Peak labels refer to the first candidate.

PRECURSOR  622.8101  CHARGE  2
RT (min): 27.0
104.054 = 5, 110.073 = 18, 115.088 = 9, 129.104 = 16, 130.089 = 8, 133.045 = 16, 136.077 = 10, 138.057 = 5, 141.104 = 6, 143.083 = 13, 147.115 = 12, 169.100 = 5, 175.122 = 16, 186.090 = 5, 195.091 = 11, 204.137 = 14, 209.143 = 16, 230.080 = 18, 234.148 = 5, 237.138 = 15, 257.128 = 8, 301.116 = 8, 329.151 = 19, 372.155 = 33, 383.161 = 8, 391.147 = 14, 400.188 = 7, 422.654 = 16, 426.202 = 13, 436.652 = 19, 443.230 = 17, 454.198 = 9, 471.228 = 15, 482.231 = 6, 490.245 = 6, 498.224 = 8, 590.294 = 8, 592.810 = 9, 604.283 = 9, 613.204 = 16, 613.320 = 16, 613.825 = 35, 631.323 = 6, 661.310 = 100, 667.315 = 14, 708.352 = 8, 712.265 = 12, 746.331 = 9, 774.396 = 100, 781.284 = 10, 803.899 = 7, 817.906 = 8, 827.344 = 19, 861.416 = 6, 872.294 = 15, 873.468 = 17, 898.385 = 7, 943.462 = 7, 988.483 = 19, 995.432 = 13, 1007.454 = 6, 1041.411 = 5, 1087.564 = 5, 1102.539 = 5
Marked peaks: y7 (774.396) | y6 (661.310) | b4 (372.155) | int. NDV (329.151) | a5 (443.230) | y8 (873.468) | y1 (175.122) | b5 (471.228) | b2 (143.083) | y5 (604.283) | a2 (115.088) | b5-NH3 (454.198) | b3 (257.128) | int. AND (301.116) | int. ANDV (400.188) | y4 (490.245) | y10 (1102.539)
Peptide call: AANDVIGNNSNR (almost certain)
Chemical formula: C48H81N19O20 | Explained intensity: 43% | Precursor neutral mass: 1243.606 Da | Residues the ladder does not order: N9-N11

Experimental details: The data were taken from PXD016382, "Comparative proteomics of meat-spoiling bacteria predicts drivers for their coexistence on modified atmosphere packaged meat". Conditions of this sample: material: bacterial cells; medium: meat simulation medium; time: exponential growth phase. Proteolytic enzyme: trypsin. Tandem mass spectra were obtained on Q Exactive HF-X by means of HCD fragmentation.